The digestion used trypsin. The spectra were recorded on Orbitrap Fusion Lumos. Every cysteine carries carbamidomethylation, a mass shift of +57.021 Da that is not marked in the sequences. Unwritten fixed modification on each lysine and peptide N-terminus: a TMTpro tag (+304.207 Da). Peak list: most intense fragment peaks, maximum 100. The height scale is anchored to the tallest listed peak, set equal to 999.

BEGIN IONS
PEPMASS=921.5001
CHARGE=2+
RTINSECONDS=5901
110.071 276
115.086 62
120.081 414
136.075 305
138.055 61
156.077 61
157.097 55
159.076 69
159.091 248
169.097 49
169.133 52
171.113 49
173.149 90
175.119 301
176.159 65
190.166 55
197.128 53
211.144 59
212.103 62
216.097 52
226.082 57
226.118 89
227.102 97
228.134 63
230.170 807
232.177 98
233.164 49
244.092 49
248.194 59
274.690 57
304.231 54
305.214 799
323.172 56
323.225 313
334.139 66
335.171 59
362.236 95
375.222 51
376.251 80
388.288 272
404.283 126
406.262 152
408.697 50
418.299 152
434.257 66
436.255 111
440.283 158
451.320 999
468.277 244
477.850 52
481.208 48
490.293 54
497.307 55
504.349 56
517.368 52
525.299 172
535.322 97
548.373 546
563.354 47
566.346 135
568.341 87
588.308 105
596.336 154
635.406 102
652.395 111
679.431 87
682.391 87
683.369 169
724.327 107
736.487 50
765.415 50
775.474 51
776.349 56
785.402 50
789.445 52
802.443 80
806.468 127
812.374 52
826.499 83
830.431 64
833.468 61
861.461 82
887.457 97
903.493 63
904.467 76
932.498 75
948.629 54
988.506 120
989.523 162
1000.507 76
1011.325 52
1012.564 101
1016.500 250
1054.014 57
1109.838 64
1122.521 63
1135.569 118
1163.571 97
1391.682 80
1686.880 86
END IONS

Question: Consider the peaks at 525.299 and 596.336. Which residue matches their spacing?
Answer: The gap is 71.037, which matches alanine (A), residue mass 71.037.

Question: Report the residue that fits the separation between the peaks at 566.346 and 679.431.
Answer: The spacing comes out at 113.085. That corresponds to leucine or isoleucine (L/I), residue mass 113.084.

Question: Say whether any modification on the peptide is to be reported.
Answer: No, none to report.

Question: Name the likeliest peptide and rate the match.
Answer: YGASFGEFIDK
Chance of being right: 99%

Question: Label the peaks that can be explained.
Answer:
y1	451.320
intact tag	305.214
immonium F	120.081
immonium Y	136.075
b7	1016.500
b1	468.277
b2	525.299
b4	683.369
a1	440.283
b3	596.336
y2	566.346
a7	988.506
a8	1135.569
y6	1012.564
b8	1163.571
b6	887.457
y3	679.431
a3	568.341
y4	826.499
a5	802.443
b10	1391.682
int(FGE)	334.139
b5	830.431
a2	497.307
int(GAS)	216.097
int(FGEF)	481.208